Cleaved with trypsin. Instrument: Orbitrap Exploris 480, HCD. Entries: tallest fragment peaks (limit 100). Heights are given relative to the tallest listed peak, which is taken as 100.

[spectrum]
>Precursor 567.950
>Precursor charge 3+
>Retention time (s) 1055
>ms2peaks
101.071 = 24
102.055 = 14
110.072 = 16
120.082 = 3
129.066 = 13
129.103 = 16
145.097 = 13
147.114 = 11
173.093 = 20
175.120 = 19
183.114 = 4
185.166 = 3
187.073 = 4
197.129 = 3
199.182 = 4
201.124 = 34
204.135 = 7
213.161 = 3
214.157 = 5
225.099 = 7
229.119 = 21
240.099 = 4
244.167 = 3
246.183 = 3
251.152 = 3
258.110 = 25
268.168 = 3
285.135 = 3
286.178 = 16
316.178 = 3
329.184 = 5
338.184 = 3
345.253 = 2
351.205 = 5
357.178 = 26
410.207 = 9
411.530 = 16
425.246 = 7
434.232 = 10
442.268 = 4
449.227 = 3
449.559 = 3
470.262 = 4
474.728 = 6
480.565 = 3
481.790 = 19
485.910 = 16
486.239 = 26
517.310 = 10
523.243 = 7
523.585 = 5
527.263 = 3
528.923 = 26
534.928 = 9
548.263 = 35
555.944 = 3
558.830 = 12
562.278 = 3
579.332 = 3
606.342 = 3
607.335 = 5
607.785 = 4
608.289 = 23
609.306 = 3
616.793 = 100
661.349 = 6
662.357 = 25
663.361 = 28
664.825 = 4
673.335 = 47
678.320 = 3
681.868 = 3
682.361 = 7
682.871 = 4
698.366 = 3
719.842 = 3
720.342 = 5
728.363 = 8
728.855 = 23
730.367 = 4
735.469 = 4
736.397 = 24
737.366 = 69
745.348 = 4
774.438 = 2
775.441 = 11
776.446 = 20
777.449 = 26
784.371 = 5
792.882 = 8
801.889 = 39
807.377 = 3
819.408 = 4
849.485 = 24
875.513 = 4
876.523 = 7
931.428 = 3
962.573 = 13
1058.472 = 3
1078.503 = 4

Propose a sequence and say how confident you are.
VEQIHFEGMHYRR
Estimated confidence: 99%

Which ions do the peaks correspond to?
616.793: y9++
737.366: y11++
673.335: y10++
801.889: y12++
548.263: y8++
201.124: a2
357.178: b3
258.110: int EQ
101.071: imm Q
728.855: y11-NH3++
229.119: b2
175.120: y1
110.072: imm H
102.055: imm E
534.928: y12+++
410.207: y6++
728.363: y11-H2O++
792.882: y12-H2O++
474.728: y7++
329.184: a3
664.825: y10-NH3++
240.099: int EQ-H2O
819.408: y6
187.073: int EG
470.262: b4
442.268: a4
607.785: y9-H2O++
285.135: int HF
449.559: y10+++ isotope
251.152: int IH
449.227: y10+++
931.428: y7-NH3
527.263: int IHFE
562.278: prec-NH3+++
316.178: y4++
120.082: imm F